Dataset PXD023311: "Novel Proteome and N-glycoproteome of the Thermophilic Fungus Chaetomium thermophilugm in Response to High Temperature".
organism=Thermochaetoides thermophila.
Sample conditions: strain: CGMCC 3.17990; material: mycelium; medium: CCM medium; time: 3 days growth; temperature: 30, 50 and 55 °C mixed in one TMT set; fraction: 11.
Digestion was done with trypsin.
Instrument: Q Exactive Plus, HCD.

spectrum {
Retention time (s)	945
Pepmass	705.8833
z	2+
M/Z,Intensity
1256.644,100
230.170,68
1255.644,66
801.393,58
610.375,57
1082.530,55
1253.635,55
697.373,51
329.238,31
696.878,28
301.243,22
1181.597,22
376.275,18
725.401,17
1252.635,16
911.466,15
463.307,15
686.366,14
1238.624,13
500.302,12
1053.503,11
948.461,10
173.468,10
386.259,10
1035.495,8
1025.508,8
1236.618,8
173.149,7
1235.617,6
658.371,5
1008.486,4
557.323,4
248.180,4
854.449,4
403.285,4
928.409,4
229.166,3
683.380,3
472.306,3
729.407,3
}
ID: (tmt)-VGNGEDFSK(tmt) - 99%
Modified residues: a TMT 6/10/11-plex tag on the N-terminus and a TMT 6/10/11-plex tag on K9
Elemental formula: C56[13C]8H101N13[15N]2O20
Monoisotopic mass: 1409.7556 Da
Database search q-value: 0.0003
From protein: Putative fatty acid binding protein (CTHT_0038410, G0S8K5)
Species: Chaetomium thermophilum
Peak labels:
ion	m/z
whole tag	230.17
a1	301.24
b1	329.24
y1	376.28
b2	386.26
y2	463.31
a3	472.31
b3	500.30
b4	557.32
y3	610.38
a5	658.37
b5	686.37
precursor-H2O^2	696.88
precursor-NH3^2	697.37
y4	725.40
b6	801.39
y5	854.45
y6	911.47
b7	948.46
y7-NH3	1008.49
y7	1025.51
b8	1035.50
y8	1082.53